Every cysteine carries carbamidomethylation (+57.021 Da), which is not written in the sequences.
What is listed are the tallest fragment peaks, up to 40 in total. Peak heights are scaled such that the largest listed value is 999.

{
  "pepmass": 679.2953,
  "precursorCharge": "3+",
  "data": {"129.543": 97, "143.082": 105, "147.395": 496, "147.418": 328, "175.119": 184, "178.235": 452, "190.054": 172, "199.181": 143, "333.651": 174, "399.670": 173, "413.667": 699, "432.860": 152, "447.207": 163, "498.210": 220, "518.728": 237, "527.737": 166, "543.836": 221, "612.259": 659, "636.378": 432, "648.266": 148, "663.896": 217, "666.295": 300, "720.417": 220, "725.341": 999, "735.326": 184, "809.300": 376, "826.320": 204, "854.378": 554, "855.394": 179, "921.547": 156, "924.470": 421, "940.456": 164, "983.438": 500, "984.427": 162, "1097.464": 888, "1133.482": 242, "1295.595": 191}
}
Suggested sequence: QRHEDCLNEELNYCR
Probability: 0.99
Modifications: only the fixed ones
Chemical formula: C81H126N28O30S2
Cleavages seen: 9 of 14
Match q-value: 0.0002
Protein: Protein arginine N-methyltransferase (LOC113492573, A0A7E5VC63)
Observed mass: 2034.864 Da
Stretches of unproven order: Q1-D5, Y13-C14
Interpreted peaks: {"y1": 175.119, "b5^2": 333.651, "b6^2": 413.667, "y3": 498.210, "y4": 612.259, "b5": 666.295, "y5": 725.341, "b6-NH3": 809.300, "b6": 826.320, "y6": 854.378, "y7": 983.438, "y8": 1097.464}

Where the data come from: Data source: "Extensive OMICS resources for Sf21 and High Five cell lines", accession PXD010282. The study's record names Spodoptera frugiperda and Trichoplusia ni. Conditions of this sample: strain: High Five; material: cells; extract: tryptic peptides, high pH reversed-phase prefractionated; method: MaxQuant Andromeda peak list, HCD FTMS. Cleavage enzyme: trypsin. Fragment peaks have been charge-reduced to 1+ wherever their charge could be determined.